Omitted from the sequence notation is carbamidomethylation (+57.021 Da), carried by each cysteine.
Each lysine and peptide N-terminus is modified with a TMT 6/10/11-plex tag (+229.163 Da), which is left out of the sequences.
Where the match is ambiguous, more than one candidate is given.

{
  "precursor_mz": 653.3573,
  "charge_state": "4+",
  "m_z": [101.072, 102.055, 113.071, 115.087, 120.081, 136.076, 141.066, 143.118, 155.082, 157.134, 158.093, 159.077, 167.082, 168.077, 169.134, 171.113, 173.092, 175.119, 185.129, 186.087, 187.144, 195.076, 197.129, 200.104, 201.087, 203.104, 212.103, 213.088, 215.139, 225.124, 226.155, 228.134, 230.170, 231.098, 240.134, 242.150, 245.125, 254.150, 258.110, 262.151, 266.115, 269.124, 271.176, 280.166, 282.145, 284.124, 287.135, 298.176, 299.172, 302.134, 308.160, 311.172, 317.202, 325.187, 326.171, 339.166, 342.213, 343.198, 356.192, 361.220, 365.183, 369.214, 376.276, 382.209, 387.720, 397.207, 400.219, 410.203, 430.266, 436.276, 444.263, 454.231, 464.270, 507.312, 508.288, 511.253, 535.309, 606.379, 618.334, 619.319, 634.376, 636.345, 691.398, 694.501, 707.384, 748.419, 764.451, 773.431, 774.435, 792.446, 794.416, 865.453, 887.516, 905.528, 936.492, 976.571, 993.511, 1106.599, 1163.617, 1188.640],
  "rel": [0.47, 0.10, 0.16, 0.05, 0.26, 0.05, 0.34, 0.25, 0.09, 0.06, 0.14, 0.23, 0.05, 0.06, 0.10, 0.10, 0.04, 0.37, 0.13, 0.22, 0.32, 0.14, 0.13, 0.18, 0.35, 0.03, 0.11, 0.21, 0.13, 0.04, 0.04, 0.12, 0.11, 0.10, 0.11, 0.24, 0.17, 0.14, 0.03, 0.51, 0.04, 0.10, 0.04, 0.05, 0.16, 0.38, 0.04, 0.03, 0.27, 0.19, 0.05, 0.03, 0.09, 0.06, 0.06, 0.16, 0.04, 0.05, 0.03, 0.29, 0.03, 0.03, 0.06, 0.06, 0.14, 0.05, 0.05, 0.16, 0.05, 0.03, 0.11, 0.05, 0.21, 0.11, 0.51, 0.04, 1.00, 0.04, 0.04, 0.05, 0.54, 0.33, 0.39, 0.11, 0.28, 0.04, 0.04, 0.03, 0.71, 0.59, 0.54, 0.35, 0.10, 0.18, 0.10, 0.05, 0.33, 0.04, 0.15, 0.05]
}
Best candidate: SFAVGTLAETIQGLGAASAQFVSR [very high, 99%]
Modified residues: only the fixed ones | Precursor mass error: -0.6 ppm | Intensity explained: 83% | Bonds covered: 20 of 23 | Precursor neutral mass: 2609.400 Da | Residues the ladder does not order: E9-Q12
Fragment matches: {"535.309": "b3", "774.435": "b6-H2O", "792.446": "b6", "634.376": "b4", "794.416": "y7", "262.151": "y2", "508.288": "y4", "101.072": "imm(Q)", "691.398": "b5", "284.124": "internal AET-H2O", "175.119": "y1", "865.453": "y8", "201.087": "internal AE", "141.066": "internal GT-H2O", "636.345": "y5", "993.511": "y10", "187.144": "internal TL-CO", "361.220": "y3", "707.384": "y6", "299.172": "internal IQG", "120.081": "imm(F)", "143.118": "internal AV-CO", "242.150": "internal IQ", "159.077": "internal GT", "186.087": "internal QG", "213.088": "internal ET-H2O", "464.270": "b2", "302.134": "internal AET", "200.104": "internal AQ", "905.528": "b7", "245.125": "y2-NH3", "1163.617": "y12", "158.093": "y1-NH3", "185.129": "internal LA", "197.129": "internal TL-H2O", "215.139": "internal TL", "228.134": "internal AVG", "230.170": "tag ion", "507.312": "a3", "887.516": "b7-H2O", "171.113": "internal AV", "936.492": "y9", "231.098": "internal ET", "102.055": "imm(E)", "269.124": "internal SAQ-H2O", "317.202": "b1", "325.187": "internal TIQ-H2O", "157.134": "internal LA-CO", "619.319": "y5-NH3", "1188.640": "b10-H2O", "400.219": "internal TIQG", "343.198": "internal TIQ", "976.571": "b8", "606.379": "a4", "764.451": "a6", "1106.599": "y11", "287.135": "internal SAQ", "173.092": "internal AE-CO", "618.334": "y5-H2O", "203.104": "internal ET-CO", "436.276": "a2", "356.192": "internal QGLG"}

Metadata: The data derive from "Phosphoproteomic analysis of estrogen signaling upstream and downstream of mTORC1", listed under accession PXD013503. Organism: Homo sapiens. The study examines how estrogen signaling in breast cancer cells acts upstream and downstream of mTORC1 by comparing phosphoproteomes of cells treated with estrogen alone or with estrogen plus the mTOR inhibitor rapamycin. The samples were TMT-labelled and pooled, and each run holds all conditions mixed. Sample conditions: strain: MCF-7; material: cells; mixed conditions: estrogen; estrogen plus rapamycin. Spectra from Q Exactive.